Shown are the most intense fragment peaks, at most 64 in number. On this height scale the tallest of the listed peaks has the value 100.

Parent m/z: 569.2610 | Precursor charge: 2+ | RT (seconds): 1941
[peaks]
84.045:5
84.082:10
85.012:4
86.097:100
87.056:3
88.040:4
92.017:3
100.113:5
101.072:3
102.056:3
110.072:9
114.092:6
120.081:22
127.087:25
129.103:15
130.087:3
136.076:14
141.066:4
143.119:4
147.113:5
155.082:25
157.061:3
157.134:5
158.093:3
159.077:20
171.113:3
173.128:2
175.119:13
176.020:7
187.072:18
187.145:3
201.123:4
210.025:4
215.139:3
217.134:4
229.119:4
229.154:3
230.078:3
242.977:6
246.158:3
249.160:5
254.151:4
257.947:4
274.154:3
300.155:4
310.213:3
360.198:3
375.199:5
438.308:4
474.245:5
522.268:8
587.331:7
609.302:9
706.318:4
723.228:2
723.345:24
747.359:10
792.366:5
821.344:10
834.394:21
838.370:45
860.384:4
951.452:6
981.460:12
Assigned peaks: 86.097 = imm. L/I, 87.056 = imm. N, 88.040 = a1, 120.081 = imm. F, 158.093 = y1-NH3, 159.077 = a2, 175.119 = y1, 187.072 = b2, 201.123 = ID-CO internal, 229.119 = ID internal, 230.078 = DN internal, 300.155 = b3, 375.199 = y3, 522.268 = y4, 609.302 = y5, 706.318 = y6-NH3, 723.345 = y6, 821.344 = y7-NH3, 838.370 = y7, 951.452 = y8
What it could be:
* DAIDNSFAT[Formyl]R | 85%
Chemical formula: C47H72N14O19 | Calculated monoisotopic mass: 1136.5098 Da | Mass error: -2.1 ppm | Intensity explained: 52% | Cleavages seen: 7 of 9 | Protein's organism: Gibberella zeae | Measured neutral mass: 1136.507 Da | Order not fixed by the main ion series: D1-A2, A8-T9

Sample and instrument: The material is from Fusarium graminearum. Experimental condition: extract: stress granule-enriched fraction. The proteins were cleaved with trypsin. Measurements were performed with Q Exactive as the instrument.